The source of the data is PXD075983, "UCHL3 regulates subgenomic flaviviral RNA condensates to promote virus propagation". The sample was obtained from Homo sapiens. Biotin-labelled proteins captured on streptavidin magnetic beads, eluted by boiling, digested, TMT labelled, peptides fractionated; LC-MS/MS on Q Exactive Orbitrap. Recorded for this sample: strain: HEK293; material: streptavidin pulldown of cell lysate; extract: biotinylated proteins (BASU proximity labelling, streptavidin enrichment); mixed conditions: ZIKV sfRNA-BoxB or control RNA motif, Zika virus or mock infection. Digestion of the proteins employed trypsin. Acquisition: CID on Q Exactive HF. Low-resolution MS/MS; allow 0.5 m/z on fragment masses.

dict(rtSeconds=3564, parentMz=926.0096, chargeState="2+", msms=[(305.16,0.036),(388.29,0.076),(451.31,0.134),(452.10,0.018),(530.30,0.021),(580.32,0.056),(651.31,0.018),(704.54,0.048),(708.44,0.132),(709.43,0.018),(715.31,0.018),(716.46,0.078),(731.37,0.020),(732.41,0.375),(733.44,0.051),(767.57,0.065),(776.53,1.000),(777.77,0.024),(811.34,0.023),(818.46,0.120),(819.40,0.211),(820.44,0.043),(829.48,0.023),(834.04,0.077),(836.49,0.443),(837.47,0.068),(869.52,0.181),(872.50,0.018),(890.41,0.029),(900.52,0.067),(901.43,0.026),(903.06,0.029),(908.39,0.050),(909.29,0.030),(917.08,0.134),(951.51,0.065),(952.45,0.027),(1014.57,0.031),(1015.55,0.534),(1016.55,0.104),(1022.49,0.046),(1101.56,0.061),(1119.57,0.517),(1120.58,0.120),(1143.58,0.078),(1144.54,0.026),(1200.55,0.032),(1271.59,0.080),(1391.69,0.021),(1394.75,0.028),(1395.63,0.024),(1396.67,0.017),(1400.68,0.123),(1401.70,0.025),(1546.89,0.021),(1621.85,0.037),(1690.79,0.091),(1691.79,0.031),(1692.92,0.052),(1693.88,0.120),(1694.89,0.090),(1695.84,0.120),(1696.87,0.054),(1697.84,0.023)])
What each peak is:
- y1, 451.31
- y2, 580.32
- y3, 651.31
- a4, 704.54
- y4, 708.44
- y4 iso1, 709.43
- b4-NH3, 715.31
- b4, 732.41
- b4 iso1, 733.44
- y9++, 776.53
- b5-H2O, 811.34
- y5-H2O, 818.46
- y5-NH3, 819.40
- y5-NH3 iso1, 820.44
- b5, 829.48
- y10++, 834.04
- y5, 836.49
- y5 iso1, 837.47
- y11++, 869.52
- a6, 872.50
- b6, 900.52
- b6 iso1, 901.43
- precursor-H2O++, 917.08
- y6, 951.51
- y6 iso1, 952.45
- b7, 1015.55
- b7 iso1, 1016.55
- y7, 1022.49
- y8-H2O, 1101.56
- y8, 1119.57
- y8 iso1, 1120.58
- b8, 1143.58
- b8 iso1, 1144.54
- b9, 1200.55
- b10, 1271.59
- b11, 1400.68
- b11 iso1, 1401.70
Call: [Acetyl]-AADK[TMTpro]PADQGAEK[TMTpro], 99%
PTMs: acetylation on the N-terminus, a TMTpro tag on K4 and a TMTpro tag on K12
Chemical formula: C67[13C]14H133N17[15N]4O27
Error: +0.8 ppm
Intensity explained: 81%
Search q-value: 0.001
Organism: Homo sapiens
Precursor neutral mass: 1850.005 Da
Order taken from the database: none